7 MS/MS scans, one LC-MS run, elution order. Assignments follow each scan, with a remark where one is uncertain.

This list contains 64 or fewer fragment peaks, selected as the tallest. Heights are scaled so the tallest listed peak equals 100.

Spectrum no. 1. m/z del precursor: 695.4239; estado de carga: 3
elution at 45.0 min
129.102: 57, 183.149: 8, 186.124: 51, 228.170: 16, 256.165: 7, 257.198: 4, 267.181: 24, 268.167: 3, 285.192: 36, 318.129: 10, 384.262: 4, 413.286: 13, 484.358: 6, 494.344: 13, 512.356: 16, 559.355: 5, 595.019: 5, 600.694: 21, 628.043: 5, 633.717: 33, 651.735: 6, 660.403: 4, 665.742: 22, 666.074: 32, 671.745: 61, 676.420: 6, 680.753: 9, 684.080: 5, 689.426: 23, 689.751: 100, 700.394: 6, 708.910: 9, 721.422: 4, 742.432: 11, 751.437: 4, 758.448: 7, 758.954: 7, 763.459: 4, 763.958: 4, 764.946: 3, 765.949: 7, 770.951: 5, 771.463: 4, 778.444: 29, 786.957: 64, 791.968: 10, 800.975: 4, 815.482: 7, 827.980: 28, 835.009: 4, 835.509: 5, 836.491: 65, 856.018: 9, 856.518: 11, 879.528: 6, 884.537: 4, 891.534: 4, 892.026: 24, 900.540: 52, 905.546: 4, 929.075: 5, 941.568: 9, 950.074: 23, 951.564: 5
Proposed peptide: GKVKVGVNGFGRIGRLVTRA
Certainty: highly likely, 90%
Peak annotations:
129.102: 57 (unknown), 183.149: 8 (unknown), 186.124: 51 (b2), 228.170: 16 (int. KV), 256.165: 7 (int. VGV), 257.198: 4 (a3), 267.181: 24 (b3-H2O), 268.167: 3 (b3-NH3), 285.192: 36 (b3), 318.129: 10 (unknown), 384.262: 4 (int. VKVG), 413.286: 13 (b4), 484.358: 6 (a5), 494.344: 13 (b5-H2O), 512.356: 16 (b5), 559.355: 5 (y5), 595.019: 5 (unknown), 600.694: 21 (y17^3+), 628.043: 5 (unknown), 633.717: 33 (y18^3+), 651.735: 6 (unknown), 660.403: 4 (unknown), 665.742: 22 (unknown), 666.074: 32 (unknown), 671.745: 61 (unknown), 676.420: 6 (y19^3+), 680.753: 9 (unknown), 684.080: 5 (unknown), 689.426: 23 (precursor-H2O^3+), 689.751: 100 (precursor-NH3^3+), 700.394: 6 (y13-NH3^2+), 708.910: 9 (y13^2+), 721.422: 4 (unknown), 742.432: 11 (unknown), 751.437: 4 (unknown), 758.448: 7 (y14^2+), 758.954: 7 (y14^2+ iso1), 763.459: 4 (b15^2+), 763.958: 4 (b15^2+ iso1), 764.946: 3 (unknown), 765.949: 7 (unknown), 770.951: 5 (unknown), 771.463: 4 (unknown), 778.444: 29 (y15-NH3^2+), 786.957: 64 (y15^2+), 791.968: 10 (unknown), 800.975: 4 (unknown), 815.482: 7 (unknown), 827.980: 28 (y16-NH3^2+), 835.009: 4 (unknown), 835.509: 5 (unknown), 836.491: 65 (y16^2+), 856.018: 9 (unknown), 856.518: 11 (unknown), 879.528: 6 (unknown), 884.537: 4 (unknown), 891.534: 4 (y17-H2O^2+), 892.026: 24 (y17-NH3^2+), 900.540: 52 (y17^2+), 905.546: 4 (unknown), 929.075: 5 (unknown), 941.568: 9 (y18-NH3^2+), 950.074: 23 (y18^2+), 951.564: 5 (unknown)

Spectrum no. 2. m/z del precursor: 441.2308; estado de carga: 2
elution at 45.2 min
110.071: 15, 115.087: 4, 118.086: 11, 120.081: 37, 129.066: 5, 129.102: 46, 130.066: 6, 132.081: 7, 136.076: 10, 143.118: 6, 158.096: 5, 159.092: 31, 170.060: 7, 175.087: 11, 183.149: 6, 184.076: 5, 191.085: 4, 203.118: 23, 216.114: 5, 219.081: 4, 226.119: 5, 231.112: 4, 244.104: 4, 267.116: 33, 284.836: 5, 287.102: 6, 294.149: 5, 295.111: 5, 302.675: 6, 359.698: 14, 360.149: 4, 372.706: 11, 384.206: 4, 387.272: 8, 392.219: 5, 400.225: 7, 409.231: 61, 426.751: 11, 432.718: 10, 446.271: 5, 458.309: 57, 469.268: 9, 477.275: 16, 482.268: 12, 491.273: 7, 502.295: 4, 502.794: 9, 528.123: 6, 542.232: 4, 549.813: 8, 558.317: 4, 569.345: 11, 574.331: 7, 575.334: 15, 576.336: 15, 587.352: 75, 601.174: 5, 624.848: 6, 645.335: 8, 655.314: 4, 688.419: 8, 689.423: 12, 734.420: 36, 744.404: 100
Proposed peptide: no peptide assigned

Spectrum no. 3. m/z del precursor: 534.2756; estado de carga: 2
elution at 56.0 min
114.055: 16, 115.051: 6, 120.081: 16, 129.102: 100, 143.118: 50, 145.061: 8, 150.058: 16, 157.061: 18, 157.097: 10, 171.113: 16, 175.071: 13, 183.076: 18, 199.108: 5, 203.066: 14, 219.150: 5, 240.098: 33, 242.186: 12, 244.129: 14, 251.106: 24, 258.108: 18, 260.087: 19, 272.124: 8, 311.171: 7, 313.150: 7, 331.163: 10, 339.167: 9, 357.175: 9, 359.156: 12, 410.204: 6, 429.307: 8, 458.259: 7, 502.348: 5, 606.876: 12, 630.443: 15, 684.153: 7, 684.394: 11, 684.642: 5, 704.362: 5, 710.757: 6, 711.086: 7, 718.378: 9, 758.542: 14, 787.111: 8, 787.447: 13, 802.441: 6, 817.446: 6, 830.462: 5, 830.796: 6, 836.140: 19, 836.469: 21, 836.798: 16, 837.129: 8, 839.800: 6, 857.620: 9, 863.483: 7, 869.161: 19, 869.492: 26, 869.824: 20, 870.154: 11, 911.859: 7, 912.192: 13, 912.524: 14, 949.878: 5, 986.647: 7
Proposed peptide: TDKLPYVTM
Certainty: more likely than not, 75%
Peak annotations:
114.055: 16 (unknown), 115.051: 6 (unknown), 120.081: 16 (unknown), 129.102: 100 (unknown), 143.118: 50 (unknown), 145.061: 8 (unknown), 150.058: 16 (y1), 157.061: 18 (unknown), 157.097: 10 (unknown), 171.113: 16 (unknown), 175.071: 13 (unknown), 183.076: 18 (unknown), 199.108: 5 (unknown), 203.066: 14 (unknown), 219.150: 5 (unknown), 240.098: 33 (unknown), 242.186: 12 (unknown), 244.129: 14 (unknown), 251.106: 24 (y2), 258.108: 18 (unknown), 260.087: 19 (unknown), 272.124: 8 (unknown), 311.171: 7 (unknown), 313.150: 7 (unknown), 331.163: 10 (unknown), 339.167: 9 (unknown), 357.175: 9 (unknown), 359.156: 12 (unknown), 410.204: 6 (unknown), 429.307: 8 (unknown), 458.259: 7 (b4), 502.348: 5 (unknown), 606.876: 12 (unknown), 630.443: 15 (unknown), 684.153: 7 (unknown), 684.394: 11 (unknown), 684.642: 5 (unknown), 704.362: 5 (unknown), 710.757: 6 (unknown), 711.086: 7 (unknown), 718.378: 9 (b6), 758.542: 14 (unknown), 787.111: 8 (unknown), 787.447: 13 (unknown), 802.441: 6 (unknown), 817.446: 6 (b7), 830.462: 5 (unknown), 830.796: 6 (unknown), 836.140: 19 (unknown), 836.469: 21 (unknown), 836.798: 16 (unknown), 837.129: 8 (unknown), 839.800: 6 (unknown), 857.620: 9 (unknown), 863.483: 7 (unknown), 869.161: 19 (unknown), 869.492: 26 (unknown), 869.824: 20 (unknown), 870.154: 11 (unknown), 911.859: 7 (unknown), 912.192: 13 (unknown), 912.524: 14 (unknown), 949.878: 5 (unknown), 986.647: 7 (unknown)

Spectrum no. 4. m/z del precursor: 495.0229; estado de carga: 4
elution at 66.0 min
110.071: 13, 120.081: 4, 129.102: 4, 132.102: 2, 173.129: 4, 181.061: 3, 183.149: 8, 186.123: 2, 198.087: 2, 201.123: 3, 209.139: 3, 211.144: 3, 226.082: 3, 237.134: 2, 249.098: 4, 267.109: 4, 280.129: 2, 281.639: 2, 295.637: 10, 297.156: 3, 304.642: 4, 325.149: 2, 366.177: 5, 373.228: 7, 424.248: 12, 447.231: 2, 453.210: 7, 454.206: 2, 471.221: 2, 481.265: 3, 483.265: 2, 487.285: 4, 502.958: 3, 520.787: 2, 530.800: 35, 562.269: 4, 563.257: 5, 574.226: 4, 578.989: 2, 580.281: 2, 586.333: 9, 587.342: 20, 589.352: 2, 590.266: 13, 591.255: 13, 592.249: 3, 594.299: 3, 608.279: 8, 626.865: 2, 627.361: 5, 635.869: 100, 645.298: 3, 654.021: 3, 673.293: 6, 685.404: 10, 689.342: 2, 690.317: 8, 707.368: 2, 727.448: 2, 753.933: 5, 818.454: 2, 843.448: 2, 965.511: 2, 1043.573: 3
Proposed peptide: QNVEHVPLSLDRAMRLV
Certainty: almost certain, 99%
Peak annotations:
110.071: 13 (imm(H)), 120.081: 4 (unknown), 129.102: 4 (unknown), 132.102: 2 (unknown), 173.129: 4 (int. LS-CO), 181.061: 3 (unknown), 183.149: 8 (int. PL-CO), 186.123: 2 (unknown), 198.087: 2 (unknown), 201.123: 3 (int. LS), 209.139: 3 (int. HV-CO), 211.144: 3 (int. PL), 226.082: 3 (b2-NH3), 237.134: 2 (int. HV), 249.098: 4 (int. EH-H2O), 267.109: 4 (int. EH), 280.129: 2 (unknown), 281.639: 2 (unknown), 295.637: 10 (b5-H2O^2+), 297.156: 3 (unknown), 304.642: 4 (b5^2+), 325.149: 2 (b3-NH3), 366.177: 5 (int. VEH), 373.228: 7 (y6^2+), 424.248: 12 (y11^3+), 447.231: 2 (unknown), 453.210: 7 (b4-H2O), 454.206: 2 (unknown), 471.221: 2 (b4), 481.265: 3 (unknown), 483.265: 2 (unknown), 487.285: 4 (y8^2+), 502.958: 3 (y13^3+), 520.787: 2 (unknown), 530.800: 35 (y9^2+), 562.269: 4 (unknown), 563.257: 5 (unknown), 574.226: 4 (unknown), 578.989: 2 (y15^3+), 580.281: 2 (a5), 586.333: 9 (unknown), 587.342: 20 (y10^2+), 589.352: 2 (y5), 590.266: 13 (b5-H2O), 591.255: 13 (b5-NH3), 592.249: 3 (unknown), 594.299: 3 (unknown), 608.279: 8 (b5), 626.865: 2 (y11-H2O^2+), 627.361: 5 (y11-NH3^2+), 635.869: 100 (y11^2+), 645.298: 3 (unknown), 654.021: 3 (unknown), 673.293: 6 (unknown), 685.404: 10 (y12^2+), 689.342: 2 (b6-H2O), 690.317: 8 (b6-NH3), 707.368: 2 (unknown), 727.448: 2 (unknown), 753.933: 5 (y13^2+), 818.454: 2 (y14^2+), 843.448: 2 (y7-NH3), 965.511: 2 (unknown), 1043.573: 3 (y9-NH3)

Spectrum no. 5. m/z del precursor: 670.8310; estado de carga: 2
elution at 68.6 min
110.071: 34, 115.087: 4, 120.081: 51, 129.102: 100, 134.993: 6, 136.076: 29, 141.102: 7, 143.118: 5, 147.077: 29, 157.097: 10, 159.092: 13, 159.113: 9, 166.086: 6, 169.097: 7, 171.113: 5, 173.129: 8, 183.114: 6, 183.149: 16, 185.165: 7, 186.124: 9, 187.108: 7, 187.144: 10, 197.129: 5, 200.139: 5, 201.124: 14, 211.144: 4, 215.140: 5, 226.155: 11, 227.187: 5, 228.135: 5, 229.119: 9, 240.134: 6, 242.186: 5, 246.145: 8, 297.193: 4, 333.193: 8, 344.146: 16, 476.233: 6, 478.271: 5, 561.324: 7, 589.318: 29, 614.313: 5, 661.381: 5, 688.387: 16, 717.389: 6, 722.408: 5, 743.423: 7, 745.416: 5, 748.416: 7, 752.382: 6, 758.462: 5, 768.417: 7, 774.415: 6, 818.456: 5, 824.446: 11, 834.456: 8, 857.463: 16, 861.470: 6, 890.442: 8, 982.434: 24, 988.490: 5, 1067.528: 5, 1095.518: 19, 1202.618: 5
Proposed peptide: LDDYPKCFIVGA
Certainty: highly likely, 95%
Peak annotations:
110.071: 34 (unknown), 115.087: 4 (unknown), 120.081: 51 (imm(F)), 129.102: 100 (unknown), 134.993: 6 (unknown), 136.076: 29 (imm(Y)), 141.102: 7 (unknown), 143.118: 5 (unknown), 147.077: 29 (y2), 157.097: 10 (unknown), 159.092: 13 (unknown), 159.113: 9 (unknown), 166.086: 6 (unknown), 169.097: 7 (unknown), 171.113: 5 (unknown), 173.129: 8 (unknown), 183.114: 6 (unknown), 183.149: 16 (unknown), 185.165: 7 (unknown), 186.124: 9 (unknown), 187.108: 7 (unknown), 187.144: 10 (unknown), 197.129: 5 (unknown), 200.139: 5 (unknown), 201.124: 14 (a2), 211.144: 4 (unknown), 215.140: 5 (unknown), 226.155: 11 (unknown), 227.187: 5 (unknown), 228.135: 5 (y3-H2O), 229.119: 9 (b2), 240.134: 6 (unknown), 242.186: 5 (unknown), 246.145: 8 (y3), 297.193: 4 (unknown), 333.193: 8 (unknown), 344.146: 16 (b3), 476.233: 6 (int. PKCF), 478.271: 5 (unknown), 561.324: 7 (unknown), 589.318: 29 (int. PKCFI), 614.313: 5 (unknown), 661.381: 5 (unknown), 688.387: 16 (int. PKCFIV), 717.389: 6 (unknown), 722.408: 5 (unknown), 743.423: 7 (unknown), 745.416: 5 (unknown), 748.416: 7 (unknown), 752.382: 6 (unknown), 758.462: 5 (unknown), 768.417: 7 (unknown), 774.415: 6 (unknown), 818.456: 5 (unknown), 824.446: 11 (unknown), 834.456: 8 (y8), 857.463: 16 (unknown), 861.470: 6 (unknown), 890.442: 8 (unknown), 982.434: 24 (b8), 988.490: 5 (unknown), 1067.528: 5 (a9), 1095.518: 19 (b9), 1202.618: 5 (unknown)

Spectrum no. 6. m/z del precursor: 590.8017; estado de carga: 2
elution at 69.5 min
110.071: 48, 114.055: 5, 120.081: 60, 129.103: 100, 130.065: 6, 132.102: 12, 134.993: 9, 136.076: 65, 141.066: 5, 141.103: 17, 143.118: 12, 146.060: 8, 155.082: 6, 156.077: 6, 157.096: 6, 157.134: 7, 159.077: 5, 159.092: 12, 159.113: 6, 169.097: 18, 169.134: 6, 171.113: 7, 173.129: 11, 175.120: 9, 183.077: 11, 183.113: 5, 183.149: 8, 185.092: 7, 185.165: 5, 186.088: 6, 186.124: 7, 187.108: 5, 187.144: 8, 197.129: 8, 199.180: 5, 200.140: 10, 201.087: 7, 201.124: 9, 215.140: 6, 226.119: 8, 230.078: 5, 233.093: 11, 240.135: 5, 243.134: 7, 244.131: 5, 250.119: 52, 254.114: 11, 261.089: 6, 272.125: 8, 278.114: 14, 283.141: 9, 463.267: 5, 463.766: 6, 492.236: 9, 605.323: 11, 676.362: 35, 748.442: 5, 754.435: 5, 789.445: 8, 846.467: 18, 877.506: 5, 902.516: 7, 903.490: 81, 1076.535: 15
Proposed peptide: NYGGIALMWR
Certainty: almost certain, 99%
Peak annotations:
110.071: 48 (unknown), 114.055: 5 (unknown), 120.081: 60 (unknown), 129.103: 100 (unknown), 130.065: 6 (unknown), 132.102: 12 (unknown), 134.993: 9 (unknown), 136.076: 65 (imm(Y)), 141.066: 5 (unknown), 141.103: 17 (unknown), 143.118: 12 (unknown), 146.060: 8 (unknown), 155.082: 6 (unknown), 156.077: 6 (unknown), 157.096: 6 (unknown), 157.134: 7 (unknown), 159.077: 5 (unknown), 159.092: 12 (imm(W)), 159.113: 6 (unknown), 169.097: 18 (unknown), 169.134: 6 (unknown), 171.113: 7 (unknown), 173.129: 11 (unknown), 175.120: 9 (y1), 183.077: 11 (unknown), 183.113: 5 (unknown), 183.149: 8 (unknown), 185.092: 7 (unknown), 185.165: 5 (unknown), 186.088: 6 (unknown), 186.124: 7 (unknown), 187.108: 5 (unknown), 187.144: 8 (unknown), 197.129: 8 (unknown), 199.180: 5 (unknown), 200.140: 10 (unknown), 201.087: 7 (unknown), 201.124: 9 (unknown), 215.140: 6 (unknown), 226.119: 8 (unknown), 230.078: 5 (unknown), 233.093: 11 (unknown), 240.135: 5 (unknown), 243.134: 7 (unknown), 244.131: 5 (unknown), 250.119: 52 (a2), 254.114: 11 (unknown), 261.089: 6 (b2-NH3), 272.125: 8 (unknown), 278.114: 14 (b2), 283.141: 9 (unknown), 463.267: 5 (unknown), 463.766: 6 (unknown), 492.236: 9 (y3), 605.323: 11 (y4), 676.362: 35 (y5), 748.442: 5 (unknown), 754.435: 5 (unknown), 789.445: 8 (y6), 846.467: 18 (y7), 877.506: 5 (unknown), 902.516: 7 (unknown), 903.490: 81 (y8), 1076.535: 15 (unknown)

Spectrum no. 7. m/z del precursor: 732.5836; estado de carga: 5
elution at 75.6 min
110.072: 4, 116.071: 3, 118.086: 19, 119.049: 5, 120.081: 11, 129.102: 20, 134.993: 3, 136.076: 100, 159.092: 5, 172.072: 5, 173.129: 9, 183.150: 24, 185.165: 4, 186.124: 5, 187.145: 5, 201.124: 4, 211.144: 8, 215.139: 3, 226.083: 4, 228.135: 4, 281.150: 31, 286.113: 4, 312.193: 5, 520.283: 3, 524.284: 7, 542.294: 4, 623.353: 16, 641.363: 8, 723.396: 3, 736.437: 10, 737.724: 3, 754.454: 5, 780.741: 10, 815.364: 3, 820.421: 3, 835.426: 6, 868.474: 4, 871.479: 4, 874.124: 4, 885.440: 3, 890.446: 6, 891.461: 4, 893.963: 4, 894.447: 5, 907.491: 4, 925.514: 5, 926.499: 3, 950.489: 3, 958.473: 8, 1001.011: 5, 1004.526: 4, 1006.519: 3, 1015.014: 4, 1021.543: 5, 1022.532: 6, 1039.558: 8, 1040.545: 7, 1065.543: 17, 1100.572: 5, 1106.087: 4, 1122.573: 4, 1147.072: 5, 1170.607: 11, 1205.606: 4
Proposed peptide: none found

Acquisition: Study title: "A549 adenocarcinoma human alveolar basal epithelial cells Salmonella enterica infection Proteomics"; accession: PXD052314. Species in the dataset: Escherichia coli and Homo sapiens. Conditions of this sample: strain: A549; material: cells. Protease treatment was omitted before the peptides were measured. Recorded with HCD fragmentation (instrument: Orbitrap Exploris 480).